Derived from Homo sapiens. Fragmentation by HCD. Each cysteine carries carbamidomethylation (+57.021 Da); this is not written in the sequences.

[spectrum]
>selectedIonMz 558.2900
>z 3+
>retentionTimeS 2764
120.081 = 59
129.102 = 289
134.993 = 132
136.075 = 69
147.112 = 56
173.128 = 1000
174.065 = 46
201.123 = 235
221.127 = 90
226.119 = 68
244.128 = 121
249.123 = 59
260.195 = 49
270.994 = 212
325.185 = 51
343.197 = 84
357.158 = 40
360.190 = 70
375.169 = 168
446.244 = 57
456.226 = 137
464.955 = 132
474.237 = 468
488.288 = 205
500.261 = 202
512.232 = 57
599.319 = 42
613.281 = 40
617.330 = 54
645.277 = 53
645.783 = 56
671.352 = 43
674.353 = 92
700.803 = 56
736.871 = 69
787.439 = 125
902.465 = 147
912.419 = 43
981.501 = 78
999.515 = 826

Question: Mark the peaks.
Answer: 129.102 -> y1-H2O, 147.112 -> y1, 173.128 -> a2, 201.123 -> b2, 244.128 -> internal DK, 260.195 -> y2, 343.197 -> internal DKV, 375.169 -> internal MDK, 474.237 -> internal MDKV, 488.288 -> y4, 500.261 -> y9(2+), 512.232 -> internal PN[Deamidated]GIE, 599.319 -> y5-H2O, 617.330 -> y5, 671.352 -> y12(2+), 674.353 -> b6, 736.871 -> y13(2+), 787.439 -> y7, 902.465 -> y8, 981.501 -> y9-H2O, 999.515 -> y9

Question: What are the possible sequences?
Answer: SLMDKVPN[Deamidated]GIEPMLK
Assignment confidence: 0.99

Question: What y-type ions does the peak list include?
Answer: y1, y2, y4, y5, y7, y8, y9, y12 and y13.

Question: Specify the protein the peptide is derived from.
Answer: Cullin-5 (CUL5, Q93034), residues 298 to 312.

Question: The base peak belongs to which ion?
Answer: The peak at m/z 173.128 is a2: the first 2 residues (SL), charge 1+, minus CO.

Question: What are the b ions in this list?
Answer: b2 and b6.